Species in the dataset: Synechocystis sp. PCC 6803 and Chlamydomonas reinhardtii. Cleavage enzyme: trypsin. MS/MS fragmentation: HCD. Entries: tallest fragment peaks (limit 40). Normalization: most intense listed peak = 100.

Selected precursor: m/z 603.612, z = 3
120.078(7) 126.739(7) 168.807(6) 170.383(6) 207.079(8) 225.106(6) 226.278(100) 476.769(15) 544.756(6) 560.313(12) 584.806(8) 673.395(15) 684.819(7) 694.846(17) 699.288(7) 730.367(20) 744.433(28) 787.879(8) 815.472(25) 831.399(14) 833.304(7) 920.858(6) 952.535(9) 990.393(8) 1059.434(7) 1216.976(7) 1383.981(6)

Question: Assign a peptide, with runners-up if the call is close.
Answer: M(ox)SDAGYSEHAALGTVQR
ID confidence: 0.99
Other contenders: none found

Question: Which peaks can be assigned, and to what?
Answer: 744.433 = y7; 815.472 = y8; 730.367 = y14 2+; 694.846 = y13 2+; 673.395 = y6; 476.769 = y9 2+; 831.399 = y16 2+; 560.313 = y5; 952.535 = y9; 584.806 = y11 2+; 787.879 = y15 2+; 207.079 = a2

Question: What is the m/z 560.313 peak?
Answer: What appears at m/z 560.313 is y5, namely the last 5 residues (GTVQR), charge 1+.

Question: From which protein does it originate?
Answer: 2-isopropylmalate synthase (CHLRE_06g258733v5, A0A2K3DMI3, Chlamydomonas reinhardtii), residues 598 to 614.

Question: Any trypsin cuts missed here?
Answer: Zero.